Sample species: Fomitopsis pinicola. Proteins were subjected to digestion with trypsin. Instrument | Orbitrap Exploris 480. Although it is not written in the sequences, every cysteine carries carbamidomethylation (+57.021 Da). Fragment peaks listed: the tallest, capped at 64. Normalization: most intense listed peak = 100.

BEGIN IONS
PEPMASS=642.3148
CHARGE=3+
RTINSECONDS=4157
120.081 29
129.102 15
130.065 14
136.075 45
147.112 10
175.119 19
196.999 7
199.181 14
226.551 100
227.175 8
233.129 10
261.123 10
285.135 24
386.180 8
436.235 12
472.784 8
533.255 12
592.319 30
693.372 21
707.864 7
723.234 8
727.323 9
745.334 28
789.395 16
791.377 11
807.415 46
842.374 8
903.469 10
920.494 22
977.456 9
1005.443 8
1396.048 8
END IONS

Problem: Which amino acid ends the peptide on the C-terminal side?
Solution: It is arginine (R).

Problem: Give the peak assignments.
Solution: {"y1 +R": 175.119, "y3 +NF": 436.235, "y5 +GV": 592.319, "y6 +T": 693.372, "y7 +N": 807.415, "y8 +L": 920.494, "b2 +FH": 285.135, "b3 +T": 386.180, "b4 +F": 533.255, "b6 +PD": 745.334, "b7 +P": 842.374, "b8 +Y": 1005.443, "y7-H2O": 789.395, "y8-NH3": 903.469, "b6-H2O": 727.323, "a8": 977.456, "int PY-CO": 233.129, "int PY": 261.123, "Imm-F": 120.081, "Imm-Y": 136.075}

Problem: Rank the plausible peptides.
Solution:
#1 FHTFPDPYLNTGVNFR: almost certain, 99%

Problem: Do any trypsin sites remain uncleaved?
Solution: Zero.